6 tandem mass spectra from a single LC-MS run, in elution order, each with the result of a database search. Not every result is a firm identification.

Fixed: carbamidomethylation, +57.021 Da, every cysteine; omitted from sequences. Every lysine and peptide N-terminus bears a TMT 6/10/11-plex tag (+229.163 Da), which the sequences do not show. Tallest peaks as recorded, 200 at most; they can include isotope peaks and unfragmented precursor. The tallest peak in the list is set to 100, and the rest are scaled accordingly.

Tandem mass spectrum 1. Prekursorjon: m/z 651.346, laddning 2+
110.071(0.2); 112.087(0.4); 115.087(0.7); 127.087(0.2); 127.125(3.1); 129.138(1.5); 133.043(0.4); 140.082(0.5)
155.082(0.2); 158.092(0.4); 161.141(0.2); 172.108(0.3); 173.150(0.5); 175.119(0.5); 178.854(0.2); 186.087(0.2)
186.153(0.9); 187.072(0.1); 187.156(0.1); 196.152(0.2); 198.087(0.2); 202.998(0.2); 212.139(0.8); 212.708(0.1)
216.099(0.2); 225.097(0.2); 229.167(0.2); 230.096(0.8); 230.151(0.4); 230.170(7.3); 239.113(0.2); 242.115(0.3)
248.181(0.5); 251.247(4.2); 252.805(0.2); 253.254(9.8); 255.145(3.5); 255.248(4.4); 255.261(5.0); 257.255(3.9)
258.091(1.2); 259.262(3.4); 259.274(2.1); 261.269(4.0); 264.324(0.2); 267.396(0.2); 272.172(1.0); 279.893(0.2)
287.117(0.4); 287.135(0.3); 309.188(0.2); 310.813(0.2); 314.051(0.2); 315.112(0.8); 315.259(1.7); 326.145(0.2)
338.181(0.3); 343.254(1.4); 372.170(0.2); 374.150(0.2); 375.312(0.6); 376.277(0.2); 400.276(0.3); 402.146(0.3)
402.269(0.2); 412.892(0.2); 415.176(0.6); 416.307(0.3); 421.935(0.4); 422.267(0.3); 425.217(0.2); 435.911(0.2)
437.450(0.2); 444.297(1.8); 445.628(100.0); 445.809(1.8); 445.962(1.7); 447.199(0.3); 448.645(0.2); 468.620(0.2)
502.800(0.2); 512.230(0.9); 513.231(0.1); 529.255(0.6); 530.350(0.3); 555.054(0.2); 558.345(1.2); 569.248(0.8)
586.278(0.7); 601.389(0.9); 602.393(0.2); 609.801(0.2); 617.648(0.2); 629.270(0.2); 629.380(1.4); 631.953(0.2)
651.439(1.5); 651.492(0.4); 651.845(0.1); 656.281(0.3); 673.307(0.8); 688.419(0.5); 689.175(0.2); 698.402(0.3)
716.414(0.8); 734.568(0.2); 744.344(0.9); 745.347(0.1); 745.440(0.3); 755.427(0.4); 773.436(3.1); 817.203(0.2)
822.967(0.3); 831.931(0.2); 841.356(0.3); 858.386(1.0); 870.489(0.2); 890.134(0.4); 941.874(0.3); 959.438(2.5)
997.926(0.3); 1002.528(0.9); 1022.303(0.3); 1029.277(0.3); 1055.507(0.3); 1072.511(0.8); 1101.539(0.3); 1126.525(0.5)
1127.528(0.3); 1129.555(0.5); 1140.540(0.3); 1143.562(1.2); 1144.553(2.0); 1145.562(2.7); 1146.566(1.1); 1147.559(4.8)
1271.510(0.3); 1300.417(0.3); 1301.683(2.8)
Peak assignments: 175.119 = y1, 272.172 = y2, 529.255 = y4, 586.278 = y5, 673.307 = y6, 744.344 = y7, 858.386 = y8, 959.438 = y9, 343.254 = b1, 444.297 = b2, 558.345 = b3, 629.380 = b4, 716.414 = b5, 773.436 = b6, 870.489 = b7, 158.092 = y1-NH3, 255.145 = y2-NH3, 415.176 = y3-NH3, 512.230 = y4-NH3, 569.248 = y5-NH3, 656.281 = y6-NH3, 841.356 = y8-NH3, 698.402 = b5-H2O, 755.427 = b6-H2O, 315.259 = a1, 416.307 = a2, 530.350 = a3, 601.389 = a4, 688.419 = a5, 745.440 = a6, 1301.683 = parent, 112.087 = imm R-NH3, 133.043 = imm C(cam), 230.170 = intact tag, 127.125 = tag reporter, 129.138 = tag reporter, 513.231 = y4-NH3 isotope, 602.393 = a4 isotope, 745.347 = y7 isotope
Peptide: LTNASGPCPR
Match confidence: 0.90
Not ruled out: none found
Elemental formula: C51[13C]4H93N16[15N]O17S
From protein: Host cell factor (MGAL_10B058571, A0A8B6EHQ5)

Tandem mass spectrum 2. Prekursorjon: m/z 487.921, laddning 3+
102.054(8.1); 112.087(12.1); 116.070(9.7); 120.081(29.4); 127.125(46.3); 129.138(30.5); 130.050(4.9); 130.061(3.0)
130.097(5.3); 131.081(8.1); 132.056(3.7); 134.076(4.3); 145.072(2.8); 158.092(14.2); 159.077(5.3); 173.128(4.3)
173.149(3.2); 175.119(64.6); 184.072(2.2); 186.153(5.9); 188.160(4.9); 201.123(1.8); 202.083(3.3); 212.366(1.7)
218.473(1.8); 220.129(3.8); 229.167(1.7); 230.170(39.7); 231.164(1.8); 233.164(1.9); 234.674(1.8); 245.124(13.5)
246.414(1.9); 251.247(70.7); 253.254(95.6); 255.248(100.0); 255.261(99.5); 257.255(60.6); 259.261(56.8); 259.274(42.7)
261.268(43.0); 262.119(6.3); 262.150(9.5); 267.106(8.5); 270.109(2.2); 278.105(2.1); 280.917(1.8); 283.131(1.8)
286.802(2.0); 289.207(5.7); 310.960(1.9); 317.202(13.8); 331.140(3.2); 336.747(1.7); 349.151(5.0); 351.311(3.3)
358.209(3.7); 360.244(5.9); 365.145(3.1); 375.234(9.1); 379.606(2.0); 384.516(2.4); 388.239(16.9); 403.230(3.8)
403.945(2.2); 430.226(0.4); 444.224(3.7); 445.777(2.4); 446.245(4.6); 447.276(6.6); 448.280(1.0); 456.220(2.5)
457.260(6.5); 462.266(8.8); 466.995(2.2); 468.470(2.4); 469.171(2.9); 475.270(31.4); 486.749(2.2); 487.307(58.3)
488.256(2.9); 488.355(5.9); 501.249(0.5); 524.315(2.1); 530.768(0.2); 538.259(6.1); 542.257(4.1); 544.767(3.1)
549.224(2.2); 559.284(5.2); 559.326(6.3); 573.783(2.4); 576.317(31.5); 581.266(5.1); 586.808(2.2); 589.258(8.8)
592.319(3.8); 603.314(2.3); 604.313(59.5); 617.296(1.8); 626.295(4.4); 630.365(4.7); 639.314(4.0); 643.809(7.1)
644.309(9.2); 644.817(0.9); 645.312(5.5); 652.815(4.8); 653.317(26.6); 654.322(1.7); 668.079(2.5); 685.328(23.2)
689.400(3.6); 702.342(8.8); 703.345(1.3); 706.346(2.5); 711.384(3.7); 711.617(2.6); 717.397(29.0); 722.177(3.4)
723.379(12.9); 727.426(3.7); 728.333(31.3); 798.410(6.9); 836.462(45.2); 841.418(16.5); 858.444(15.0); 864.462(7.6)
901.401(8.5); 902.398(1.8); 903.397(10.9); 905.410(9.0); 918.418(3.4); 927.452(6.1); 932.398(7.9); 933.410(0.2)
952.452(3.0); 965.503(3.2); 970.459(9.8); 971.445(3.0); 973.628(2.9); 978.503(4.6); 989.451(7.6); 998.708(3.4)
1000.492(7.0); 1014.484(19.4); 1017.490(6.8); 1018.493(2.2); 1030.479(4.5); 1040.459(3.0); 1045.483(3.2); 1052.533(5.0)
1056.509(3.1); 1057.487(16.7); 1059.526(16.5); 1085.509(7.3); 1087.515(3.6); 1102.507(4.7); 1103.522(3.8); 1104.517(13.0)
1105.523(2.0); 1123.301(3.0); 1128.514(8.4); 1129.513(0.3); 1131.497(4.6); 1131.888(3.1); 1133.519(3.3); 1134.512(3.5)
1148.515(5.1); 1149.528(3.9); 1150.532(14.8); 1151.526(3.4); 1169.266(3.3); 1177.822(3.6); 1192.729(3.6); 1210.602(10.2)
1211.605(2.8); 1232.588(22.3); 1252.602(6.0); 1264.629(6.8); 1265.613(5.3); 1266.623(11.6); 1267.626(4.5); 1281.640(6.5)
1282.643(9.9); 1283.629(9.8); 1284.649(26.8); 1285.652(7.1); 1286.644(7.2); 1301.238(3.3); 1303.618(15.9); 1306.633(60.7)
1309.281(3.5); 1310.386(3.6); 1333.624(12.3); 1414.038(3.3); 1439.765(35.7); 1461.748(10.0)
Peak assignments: 175.119 = y1, 262.150 = y2, 375.234 = y3, 462.266 = y4, 723.379 = y6, 836.462 = y7, 317.202 = b1, 388.239 = b2, 475.270 = b3, 626.295 = b4, 1000.492 = b7, 1087.515 = b8, 158.092 = y1-NH3, 245.124 = y2-NH3, 358.209 = y3-NH3, 559.284 = y5-NH3, 706.346 = y6-NH3, 970.459 = y8-NH3, 1056.509 = y9-H2O, 1057.487 = y9-NH3, 457.260 = b3-H2O, 289.207 = a1, 360.244 = a2, 447.276 = a3, 1059.526 = a8, 1461.748 = parent, 331.140 = internal FNS-H2O, 349.151 = internal FNS, 112.087 = imm R-NH3, 120.081 = imm F, 230.170 = intact tag, 127.125 = tag reporter, 129.138 = tag reporter, 448.280 = a3 isotope
Peptide: SASEIFNSISR, carrying a sodium ion in place of a proton (+21.982 Da) at an undetermined site
Match confidence: 0.90
Not ruled out: none found
From protein: Uncharacterized protein (MGAL_10B060635, A0A8B6GB76)

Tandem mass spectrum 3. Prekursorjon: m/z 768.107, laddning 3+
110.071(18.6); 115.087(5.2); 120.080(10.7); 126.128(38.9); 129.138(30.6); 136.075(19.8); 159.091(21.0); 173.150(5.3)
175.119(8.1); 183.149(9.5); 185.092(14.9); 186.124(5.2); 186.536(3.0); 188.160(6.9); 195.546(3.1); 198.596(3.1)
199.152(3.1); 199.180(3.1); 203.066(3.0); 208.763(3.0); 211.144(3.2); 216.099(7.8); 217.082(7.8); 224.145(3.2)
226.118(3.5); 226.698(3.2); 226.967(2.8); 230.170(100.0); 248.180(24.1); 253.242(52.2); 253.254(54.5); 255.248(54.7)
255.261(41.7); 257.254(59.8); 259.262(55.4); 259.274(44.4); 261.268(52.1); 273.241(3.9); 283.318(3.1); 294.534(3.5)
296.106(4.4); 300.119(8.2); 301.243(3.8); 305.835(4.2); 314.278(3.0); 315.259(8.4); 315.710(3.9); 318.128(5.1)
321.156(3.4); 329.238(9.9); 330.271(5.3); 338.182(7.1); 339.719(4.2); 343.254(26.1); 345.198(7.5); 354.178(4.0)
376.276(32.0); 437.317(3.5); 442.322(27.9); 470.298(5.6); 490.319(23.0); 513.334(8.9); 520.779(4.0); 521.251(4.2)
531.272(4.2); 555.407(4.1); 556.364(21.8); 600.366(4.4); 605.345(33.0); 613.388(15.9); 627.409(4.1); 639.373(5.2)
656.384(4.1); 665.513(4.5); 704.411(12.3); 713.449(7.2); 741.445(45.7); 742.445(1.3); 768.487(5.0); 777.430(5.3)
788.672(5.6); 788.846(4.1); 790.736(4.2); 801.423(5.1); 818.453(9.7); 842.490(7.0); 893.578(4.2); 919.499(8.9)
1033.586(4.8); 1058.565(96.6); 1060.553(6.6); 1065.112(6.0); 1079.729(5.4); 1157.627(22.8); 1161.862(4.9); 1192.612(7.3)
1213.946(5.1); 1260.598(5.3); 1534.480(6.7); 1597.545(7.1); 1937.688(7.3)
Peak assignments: 376.276 = y1, 490.319 = y2, 605.345 = y3, 704.411 = y4, 818.453 = y5, 919.499 = y6, 343.254 = b1, 442.322 = b2, 556.364 = b3, 613.388 = b4, 741.445 = b5, 842.490 = b6, 1058.565 = b8, 1157.627 = b9, 801.423 = y5-NH3, 315.259 = a1, 713.449 = a5, 300.119 = internal TTD-H2O, 318.128 = internal TTD, 230.170 = intact tag, 126.128 = tag reporter, 129.138 = tag reporter, 742.445 = b5 isotope
Peptide: IVNGQTTDVILTNVN[+0.9840]NK
Match confidence: 0.98
Not ruled out: none found
Elemental formula: C94[13C]8H174N24[15N]2O33
From protein: Hemicentin (MGAL_10B047027, A0A8B6FU41)

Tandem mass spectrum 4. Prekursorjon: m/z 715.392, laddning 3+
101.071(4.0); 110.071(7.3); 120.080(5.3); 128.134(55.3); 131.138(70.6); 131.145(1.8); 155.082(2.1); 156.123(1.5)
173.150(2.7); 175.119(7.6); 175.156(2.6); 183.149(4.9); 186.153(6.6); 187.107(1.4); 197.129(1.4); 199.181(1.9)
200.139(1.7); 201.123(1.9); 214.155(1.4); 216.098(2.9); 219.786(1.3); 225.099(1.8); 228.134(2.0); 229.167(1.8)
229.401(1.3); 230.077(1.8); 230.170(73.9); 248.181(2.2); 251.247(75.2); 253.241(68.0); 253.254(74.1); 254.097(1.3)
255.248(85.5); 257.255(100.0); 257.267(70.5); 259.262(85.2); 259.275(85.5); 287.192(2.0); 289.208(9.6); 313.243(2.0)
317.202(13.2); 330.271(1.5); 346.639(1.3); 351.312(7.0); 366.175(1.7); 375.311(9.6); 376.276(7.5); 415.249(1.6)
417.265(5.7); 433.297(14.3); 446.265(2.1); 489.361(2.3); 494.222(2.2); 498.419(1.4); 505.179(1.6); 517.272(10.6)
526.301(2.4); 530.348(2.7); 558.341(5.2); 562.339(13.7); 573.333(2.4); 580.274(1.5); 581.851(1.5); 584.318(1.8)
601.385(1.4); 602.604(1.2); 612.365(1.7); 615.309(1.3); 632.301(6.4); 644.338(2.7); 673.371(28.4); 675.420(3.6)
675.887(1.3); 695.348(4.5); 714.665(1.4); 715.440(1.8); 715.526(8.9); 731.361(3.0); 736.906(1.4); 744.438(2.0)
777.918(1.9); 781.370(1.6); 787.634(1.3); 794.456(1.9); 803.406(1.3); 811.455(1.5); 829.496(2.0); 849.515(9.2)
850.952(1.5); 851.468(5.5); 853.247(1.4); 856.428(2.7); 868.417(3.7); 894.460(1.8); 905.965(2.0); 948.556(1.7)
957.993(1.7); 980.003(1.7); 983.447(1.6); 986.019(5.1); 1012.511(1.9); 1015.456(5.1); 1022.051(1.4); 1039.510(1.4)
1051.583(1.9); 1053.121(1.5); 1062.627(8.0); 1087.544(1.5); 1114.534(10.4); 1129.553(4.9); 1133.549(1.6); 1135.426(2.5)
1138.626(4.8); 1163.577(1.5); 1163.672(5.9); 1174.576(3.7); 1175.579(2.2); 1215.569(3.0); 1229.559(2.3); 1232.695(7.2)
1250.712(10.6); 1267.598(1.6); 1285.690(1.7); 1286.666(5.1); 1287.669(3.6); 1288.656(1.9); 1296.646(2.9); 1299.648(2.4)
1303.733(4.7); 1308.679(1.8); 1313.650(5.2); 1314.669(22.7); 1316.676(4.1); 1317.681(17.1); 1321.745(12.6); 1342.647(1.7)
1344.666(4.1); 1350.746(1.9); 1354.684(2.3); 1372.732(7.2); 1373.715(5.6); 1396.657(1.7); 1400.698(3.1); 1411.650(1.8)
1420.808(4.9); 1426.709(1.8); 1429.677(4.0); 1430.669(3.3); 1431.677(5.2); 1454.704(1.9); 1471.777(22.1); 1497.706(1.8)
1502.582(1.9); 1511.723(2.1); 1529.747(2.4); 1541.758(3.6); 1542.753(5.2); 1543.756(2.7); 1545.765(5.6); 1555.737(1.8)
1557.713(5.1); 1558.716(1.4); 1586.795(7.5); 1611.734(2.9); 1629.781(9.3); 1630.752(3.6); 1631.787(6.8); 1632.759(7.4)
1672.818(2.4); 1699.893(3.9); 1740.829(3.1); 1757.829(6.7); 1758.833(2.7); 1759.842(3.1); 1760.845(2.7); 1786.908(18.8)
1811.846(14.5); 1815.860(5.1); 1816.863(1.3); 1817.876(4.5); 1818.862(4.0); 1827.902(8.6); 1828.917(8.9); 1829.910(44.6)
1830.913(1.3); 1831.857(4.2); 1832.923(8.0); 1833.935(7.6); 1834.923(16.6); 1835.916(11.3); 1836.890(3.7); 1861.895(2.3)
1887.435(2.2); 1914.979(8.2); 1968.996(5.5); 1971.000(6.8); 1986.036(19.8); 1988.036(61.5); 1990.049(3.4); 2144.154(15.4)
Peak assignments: -
Peptide: no peptide assigned

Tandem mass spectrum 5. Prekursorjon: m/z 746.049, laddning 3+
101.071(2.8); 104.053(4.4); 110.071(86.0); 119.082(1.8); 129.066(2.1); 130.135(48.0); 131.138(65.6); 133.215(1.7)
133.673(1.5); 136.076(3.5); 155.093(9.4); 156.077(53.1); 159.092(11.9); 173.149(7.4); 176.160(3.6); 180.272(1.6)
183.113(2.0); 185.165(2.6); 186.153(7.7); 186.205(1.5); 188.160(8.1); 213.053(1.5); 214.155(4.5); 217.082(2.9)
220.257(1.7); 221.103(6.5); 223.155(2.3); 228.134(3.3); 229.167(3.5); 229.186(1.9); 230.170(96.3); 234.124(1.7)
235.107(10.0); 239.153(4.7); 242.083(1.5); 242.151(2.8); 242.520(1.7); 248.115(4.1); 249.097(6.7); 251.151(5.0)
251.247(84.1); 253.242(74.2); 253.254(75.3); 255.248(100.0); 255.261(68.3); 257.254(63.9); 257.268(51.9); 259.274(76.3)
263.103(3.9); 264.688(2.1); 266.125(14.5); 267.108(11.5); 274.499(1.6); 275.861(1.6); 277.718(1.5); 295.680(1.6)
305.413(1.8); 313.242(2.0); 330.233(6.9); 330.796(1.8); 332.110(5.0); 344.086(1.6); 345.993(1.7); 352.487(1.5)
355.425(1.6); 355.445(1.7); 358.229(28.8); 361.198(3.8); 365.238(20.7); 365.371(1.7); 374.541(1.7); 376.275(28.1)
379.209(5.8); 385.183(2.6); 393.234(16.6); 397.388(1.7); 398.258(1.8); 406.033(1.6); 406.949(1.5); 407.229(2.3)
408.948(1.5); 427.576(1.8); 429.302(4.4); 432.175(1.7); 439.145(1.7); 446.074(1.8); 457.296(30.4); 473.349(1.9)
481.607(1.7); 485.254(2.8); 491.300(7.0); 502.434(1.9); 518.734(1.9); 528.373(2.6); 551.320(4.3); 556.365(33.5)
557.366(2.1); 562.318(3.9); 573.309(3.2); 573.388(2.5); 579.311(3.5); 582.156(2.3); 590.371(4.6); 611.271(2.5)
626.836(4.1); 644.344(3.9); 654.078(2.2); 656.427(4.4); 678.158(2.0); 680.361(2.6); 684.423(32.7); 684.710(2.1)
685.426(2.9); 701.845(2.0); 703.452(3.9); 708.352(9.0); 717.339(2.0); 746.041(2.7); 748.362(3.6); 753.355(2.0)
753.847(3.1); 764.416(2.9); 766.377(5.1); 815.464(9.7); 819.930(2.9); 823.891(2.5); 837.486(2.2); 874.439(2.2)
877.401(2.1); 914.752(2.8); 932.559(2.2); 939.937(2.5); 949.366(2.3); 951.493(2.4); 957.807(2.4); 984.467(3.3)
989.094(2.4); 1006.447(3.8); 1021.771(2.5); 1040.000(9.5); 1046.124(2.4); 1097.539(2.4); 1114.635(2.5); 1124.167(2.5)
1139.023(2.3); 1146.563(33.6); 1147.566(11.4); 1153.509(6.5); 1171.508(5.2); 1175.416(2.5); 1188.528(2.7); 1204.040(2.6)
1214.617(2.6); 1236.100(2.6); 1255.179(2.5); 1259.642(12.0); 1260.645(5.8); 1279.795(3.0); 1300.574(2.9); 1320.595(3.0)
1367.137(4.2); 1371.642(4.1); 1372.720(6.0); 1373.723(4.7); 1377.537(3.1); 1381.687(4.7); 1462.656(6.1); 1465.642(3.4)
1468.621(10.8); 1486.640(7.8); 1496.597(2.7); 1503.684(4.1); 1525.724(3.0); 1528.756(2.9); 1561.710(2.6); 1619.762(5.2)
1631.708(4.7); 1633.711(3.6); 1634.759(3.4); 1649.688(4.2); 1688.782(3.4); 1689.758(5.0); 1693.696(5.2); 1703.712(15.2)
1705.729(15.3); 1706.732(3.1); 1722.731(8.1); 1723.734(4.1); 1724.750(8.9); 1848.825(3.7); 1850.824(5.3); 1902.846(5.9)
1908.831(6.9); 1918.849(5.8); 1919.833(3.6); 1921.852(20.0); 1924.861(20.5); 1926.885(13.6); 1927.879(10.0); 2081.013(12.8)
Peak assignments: 376.275 = y1, 491.300 = y2, 590.371 = y3, 703.452 = y4, 551.320 = y8²⁺, 626.836 = y9²⁺, 1528.756 = y11, 393.234 = b1, 579.311 = b2, 708.352 = b3, 984.467 = b5, 1462.656 = b9, 365.238 = a1, 680.361 = a3, 746.041 = parent³⁺, 136.076 = imm Y, 159.092 = imm W, 230.170 = intact tag, 130.135 = tag reporter, 131.138 = tag reporter
Peptide: YWEFEENVNALVDK with a sodium ion in place of a proton (+21.982 Da); the site is not settled
Match confidence: 0.40
Not ruled out: none found

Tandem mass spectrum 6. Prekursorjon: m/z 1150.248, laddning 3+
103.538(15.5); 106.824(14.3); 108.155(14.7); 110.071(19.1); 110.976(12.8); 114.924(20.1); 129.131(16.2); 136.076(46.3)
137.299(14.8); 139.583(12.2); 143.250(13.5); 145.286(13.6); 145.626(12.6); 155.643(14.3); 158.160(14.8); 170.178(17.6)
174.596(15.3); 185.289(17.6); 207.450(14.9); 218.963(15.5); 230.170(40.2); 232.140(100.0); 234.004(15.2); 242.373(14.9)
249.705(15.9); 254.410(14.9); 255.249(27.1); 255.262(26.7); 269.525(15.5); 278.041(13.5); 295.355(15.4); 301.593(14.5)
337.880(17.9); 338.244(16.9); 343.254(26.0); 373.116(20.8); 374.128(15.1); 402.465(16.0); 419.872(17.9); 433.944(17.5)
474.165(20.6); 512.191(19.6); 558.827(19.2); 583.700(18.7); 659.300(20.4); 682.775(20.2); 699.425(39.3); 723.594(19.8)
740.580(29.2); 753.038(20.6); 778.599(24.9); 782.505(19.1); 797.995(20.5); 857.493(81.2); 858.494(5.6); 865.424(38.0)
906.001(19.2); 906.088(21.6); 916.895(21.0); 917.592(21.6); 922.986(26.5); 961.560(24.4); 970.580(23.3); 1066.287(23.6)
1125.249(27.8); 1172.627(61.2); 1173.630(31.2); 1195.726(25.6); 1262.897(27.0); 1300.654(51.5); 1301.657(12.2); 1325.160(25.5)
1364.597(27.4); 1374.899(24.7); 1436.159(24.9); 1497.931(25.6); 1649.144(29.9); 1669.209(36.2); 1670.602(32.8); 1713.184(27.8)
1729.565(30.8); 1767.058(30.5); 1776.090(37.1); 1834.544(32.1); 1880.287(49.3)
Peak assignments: 232.140 = y2, 1300.654 = y12, 343.254 = b1, 699.425 = b4, 857.493 = b6, 970.580 = b7, 1172.627 = b9, 373.116 = internal PCD, 474.165 = internal TPCD, 110.071 = imm H, 136.076 = imm Y, 230.170 = intact tag, 129.131 = tag reporter, 858.494 = b6 isotope, 1173.630 = b9 isotope, 1301.657 = y12 isotope
Peptide: LLQDTGISDYLQVTPCDHSVLPFTTAN[+0.9840]GR
Match confidence: 0.50
Not ruled out: none found

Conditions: The analysed material came from Mytilus galloprovincialis. Proteins were cut into peptides with trypsin. Acquired on LTQ Orbitrap Elite.